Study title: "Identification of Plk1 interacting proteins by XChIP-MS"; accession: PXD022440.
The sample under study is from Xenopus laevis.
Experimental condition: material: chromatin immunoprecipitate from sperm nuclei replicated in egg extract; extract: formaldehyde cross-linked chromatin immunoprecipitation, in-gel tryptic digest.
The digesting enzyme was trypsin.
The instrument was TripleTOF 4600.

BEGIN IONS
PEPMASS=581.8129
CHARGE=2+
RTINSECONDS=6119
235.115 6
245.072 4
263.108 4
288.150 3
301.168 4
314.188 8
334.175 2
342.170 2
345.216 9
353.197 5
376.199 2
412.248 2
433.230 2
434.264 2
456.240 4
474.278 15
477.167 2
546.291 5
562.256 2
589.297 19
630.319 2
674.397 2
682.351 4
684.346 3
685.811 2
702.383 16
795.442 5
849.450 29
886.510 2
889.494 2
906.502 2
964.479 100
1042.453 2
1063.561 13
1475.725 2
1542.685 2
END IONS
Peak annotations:
m/z 589.297: y5
m/z 702.383: y6
m/z 849.450: y7
m/z 964.479: y8
m/z 1063.561: y9
Candidates, best first:
1) VVDFIDEGIR | 99%
Modifications: none | Molecular formula: C52H83N13O17 | Calculated monoisotopic mass: 1161.6030 Da | Intensity explained: 61% | Backbone bonds with an ion: 5 of 9 | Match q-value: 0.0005 | Neutral mass: 1161.611 Da